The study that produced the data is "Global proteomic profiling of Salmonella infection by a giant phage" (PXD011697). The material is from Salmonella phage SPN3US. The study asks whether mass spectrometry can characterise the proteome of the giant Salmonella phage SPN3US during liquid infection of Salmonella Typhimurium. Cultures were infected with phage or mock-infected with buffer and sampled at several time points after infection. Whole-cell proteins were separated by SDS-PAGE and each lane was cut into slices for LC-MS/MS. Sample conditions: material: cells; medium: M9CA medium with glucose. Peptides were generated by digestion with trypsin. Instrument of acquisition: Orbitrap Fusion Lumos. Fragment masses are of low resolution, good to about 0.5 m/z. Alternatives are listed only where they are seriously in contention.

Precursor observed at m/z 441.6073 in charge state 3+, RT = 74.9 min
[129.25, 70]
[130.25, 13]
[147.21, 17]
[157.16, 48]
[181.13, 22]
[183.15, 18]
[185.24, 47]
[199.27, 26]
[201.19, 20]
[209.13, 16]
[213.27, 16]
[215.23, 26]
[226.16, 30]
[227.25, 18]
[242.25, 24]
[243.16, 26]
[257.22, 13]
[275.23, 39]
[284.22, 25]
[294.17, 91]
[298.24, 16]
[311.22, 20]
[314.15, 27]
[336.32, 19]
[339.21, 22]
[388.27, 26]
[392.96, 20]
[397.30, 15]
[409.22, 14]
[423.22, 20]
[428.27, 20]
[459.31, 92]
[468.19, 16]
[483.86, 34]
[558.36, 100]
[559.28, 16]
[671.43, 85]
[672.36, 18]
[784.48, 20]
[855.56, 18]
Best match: (pyro)-ENLEALLVALKK (0.60)
Peak labels: 147.21 y1, 275.23 y2, 388.27 y3, 459.31 y4, 558.36 y5, 671.43 y6, 336.32 y6 2+, 784.48 y7, 392.96 y7 2+, 855.56 y8, 428.27 y8 2+, 226.16 b2, 339.21 b3, 468.19 b4, 257.22 y2-H2O, 483.86 y9-H2O 2+, 209.13 b2-NH3, 311.22 a3, 559.28 y5 isotope, 672.36 y6 isotope